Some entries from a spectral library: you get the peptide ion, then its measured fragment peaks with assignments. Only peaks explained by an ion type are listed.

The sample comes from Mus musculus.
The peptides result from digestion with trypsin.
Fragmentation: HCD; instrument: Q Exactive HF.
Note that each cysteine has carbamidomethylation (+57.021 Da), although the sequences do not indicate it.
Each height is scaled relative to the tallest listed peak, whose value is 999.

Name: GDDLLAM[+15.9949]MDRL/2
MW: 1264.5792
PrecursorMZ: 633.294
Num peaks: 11
173.055 291 b2
288.082 999 b3
288.202 293 y2
373.171 281 a4
401.164 238 b4
534.269 207 y4
681.302 215 y5
688.343 939 y6-CH4SO
752.336 656 y6
801.424 491 y7-CH4SO
865.421 405 y7
Confidence: fairly high

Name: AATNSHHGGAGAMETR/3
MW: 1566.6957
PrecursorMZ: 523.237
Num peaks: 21
143.081 348 b2
145.097 70 AT-CO internal
158.092 123 y1-NH3
173.092 60 AT internal
175.119 489 y1
195.086 55 HG internal
216.096 64 TN internal
244.126 77 b3
276.166 616 y2
405.208 127 y3
493.726 338 y10²⁺
536.247 257 y4
605.770 65 y12²⁺
607.286 89 y5
662.792 129 y13²⁺
664.310 254 y6
713.310 237 y14²⁺
735.346 62 y7
792.360 99 y8
849.383 999 y9
986.448 552 y10
Confidence: high

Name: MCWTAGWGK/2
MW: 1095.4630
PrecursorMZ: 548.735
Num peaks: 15
129.102 999 y1-H2O
130.085 369 y1-NH3
133.043 146 immonium C(cam)
147.112 517 y1
159.091 718 immonium W
204.133 626 y2
264.082 241 a2
292.077 467 b2
390.215 269 y3
416.191 161 WTAG internal
447.235 522 y4
518.271 430 y5
619.318 687 y6
805.390 620 y7
965.433 209 y8
Confidence: high